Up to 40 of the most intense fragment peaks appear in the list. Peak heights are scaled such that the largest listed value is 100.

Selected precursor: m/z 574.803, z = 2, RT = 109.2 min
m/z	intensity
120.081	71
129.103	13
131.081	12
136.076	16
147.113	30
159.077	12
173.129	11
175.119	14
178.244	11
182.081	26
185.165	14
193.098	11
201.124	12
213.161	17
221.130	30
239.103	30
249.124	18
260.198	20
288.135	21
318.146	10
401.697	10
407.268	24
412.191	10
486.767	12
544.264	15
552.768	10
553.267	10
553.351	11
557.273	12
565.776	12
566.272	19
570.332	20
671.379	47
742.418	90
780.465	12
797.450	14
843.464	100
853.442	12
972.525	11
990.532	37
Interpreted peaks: F immonium at 120.081, y1-H2O at 129.103, a2 at 131.081, Y immonium at 136.076, y1 at 147.113, b2 at 159.077, internal TF-CO at 221.130, internal TF at 249.124, y2 at 260.198, b3-H2O at 288.135, y3 at 407.268, internal TYF at 412.191, y8-H2O++ at 486.767, y4 at 570.332, y5 at 671.379, y6 at 742.418, y7 at 843.464, y8-H2O at 972.525, y8 at 990.532
Suggested sequence: GTFTATYFLK (confidence 99%)
Modified residues: none
Molecular formula: C56H81N11O15
Theoretical neutral mass: 1147.5914 Da
Intensity explained: 67%
Backbone bonds with an ion: 8 of 9
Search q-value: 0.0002
From protein: Complex I-B12 (CELE_Y38E10A.24, Q9NAI7)
Protein positions: 2-11
Stretches of unproven order: G1-T2

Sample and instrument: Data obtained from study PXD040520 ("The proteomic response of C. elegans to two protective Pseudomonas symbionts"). The sample was sourced from Caenorhabditis elegans. Sample details: material: whole body; genotype: wild type; treatment: Escherichia coli OP50 (control); time: 12 h post L4 (young adult); medium: peptone-free medium plates. The digesting enzyme was trypsin. The instrument was Orbitrap Fusion Lumos, and the fragmentation method was HCD.